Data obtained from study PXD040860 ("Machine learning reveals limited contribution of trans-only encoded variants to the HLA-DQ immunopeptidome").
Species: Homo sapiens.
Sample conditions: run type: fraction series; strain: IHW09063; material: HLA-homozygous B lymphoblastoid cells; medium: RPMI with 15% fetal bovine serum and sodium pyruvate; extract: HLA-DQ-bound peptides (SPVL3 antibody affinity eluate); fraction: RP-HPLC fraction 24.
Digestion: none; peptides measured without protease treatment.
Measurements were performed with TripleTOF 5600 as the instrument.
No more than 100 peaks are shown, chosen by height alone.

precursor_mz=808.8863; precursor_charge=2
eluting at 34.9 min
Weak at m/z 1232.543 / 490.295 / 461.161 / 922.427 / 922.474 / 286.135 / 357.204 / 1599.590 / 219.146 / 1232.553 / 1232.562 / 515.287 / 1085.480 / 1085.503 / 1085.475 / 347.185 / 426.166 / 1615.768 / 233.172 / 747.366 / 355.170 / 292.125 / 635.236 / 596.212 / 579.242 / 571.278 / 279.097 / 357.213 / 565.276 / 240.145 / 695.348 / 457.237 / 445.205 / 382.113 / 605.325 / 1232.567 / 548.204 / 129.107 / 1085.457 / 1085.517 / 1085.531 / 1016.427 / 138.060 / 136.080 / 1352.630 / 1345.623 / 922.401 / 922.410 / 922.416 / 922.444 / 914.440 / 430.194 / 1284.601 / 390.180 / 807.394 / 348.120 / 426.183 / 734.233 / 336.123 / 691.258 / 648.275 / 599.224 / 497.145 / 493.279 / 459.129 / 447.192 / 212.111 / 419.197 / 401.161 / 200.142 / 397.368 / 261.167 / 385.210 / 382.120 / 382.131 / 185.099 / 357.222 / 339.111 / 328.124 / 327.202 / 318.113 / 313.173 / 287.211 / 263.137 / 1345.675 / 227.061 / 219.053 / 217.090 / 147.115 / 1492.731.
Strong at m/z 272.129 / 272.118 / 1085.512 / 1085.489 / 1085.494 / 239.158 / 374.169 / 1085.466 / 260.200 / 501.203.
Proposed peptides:
  VGDLFYDCVDTEIK (confidence 99%)
Modifications: none
Formula: C72H109N15O25S
Explained intensity: 18%
Protein match: Secernin-1 (SCRN1, Q12765)
Location: 398-411
Order taken from the database: V1-D3, D7-V9, T11-E12
Identified fragments: 147.115 is y1, 260.200 is y2, 490.295 is y4, 605.325 is y5, 922.416 is y8, 1085.480 is y9, 1232.553 is y10, 1345.623 is y11, 272.129 is b3, 385.210 is b4, 695.348 is b6, 129.107 is a2, 357.213 is a4, 136.080 is Imm-Y